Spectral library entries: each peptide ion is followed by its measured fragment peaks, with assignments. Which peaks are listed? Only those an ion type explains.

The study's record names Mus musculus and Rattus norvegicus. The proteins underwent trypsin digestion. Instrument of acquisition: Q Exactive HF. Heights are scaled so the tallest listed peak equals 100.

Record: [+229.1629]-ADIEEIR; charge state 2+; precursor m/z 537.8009
• 112.086/3 Imm-R-NH3
• 158.091/25 y1-NH3
• 175.118/65 y1
• 230.169/55 cleaved tag
• 271.175/8 y2-NH3
• 288.201/73 y2
• 301.206/8 b1
• 416.232/100 b2
• 417.240/7 y3
• 529.316/25 b3
• 630.366/8 a4
• 658.358/31 b4
• 759.405/15 a5
• 787.398/68 b5
ID confidence: probable, 90%

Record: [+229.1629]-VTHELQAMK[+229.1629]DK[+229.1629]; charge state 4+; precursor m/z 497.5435
• 110.071/74 Imm-H
• 230.169/100 cleaved tag
• 239.113/3 int TH
• 284.175/31 b3²⁺
• 301.241/22 a1
• 329.237/41 b1
• 348.695/54 b4²⁺
• 376.274/42 y1
• 405.237/8 b5²⁺
• 412.273/14 b2-H2O
• 424.781/9 y3²⁺
• 430.284/54 b2
• 469.267/9 b6²⁺
• 490.301/23 y4²⁺
• 493.039/3 precursor-H2O⁴⁺
• 493.290/18 precursor-NH3⁴⁺
• 493.537/11 precursor-NH3⁴⁺ isotope
• 525.819/48 y5²⁺
• 539.347/11 a3
• 567.342/28 b3
• 581.335/20 y6-NH3²⁺
• 589.848/45 y6²⁺
• 646.389/32 y7²⁺
• 696.384/18 b4
• 710.911/8 y8²⁺
ID confidence: confident, 99%

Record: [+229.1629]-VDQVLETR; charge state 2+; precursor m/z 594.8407
• 112.086/10 Imm-R-NH3
• 158.091/22 y1-NH3
• 175.118/52 y1
• 230.168/100 cleaved tag
• 259.139/17 y2-NH3
• 276.165/77 y2
• 301.242/18 a1
• 329.236/19 b1
• 343.158/9 int DQV
• 444.262/73 b2
• 544.327/13 a3
• 572.321/52 b3
• 585.833/7 precursor-H2O²⁺
• 643.393/7 a4
• 671.388/29 b4
• 745.415/28 y6
• 784.472/23 b5
• 860.445/14 y7
• 913.511/44 b6
ID confidence: confident, 99%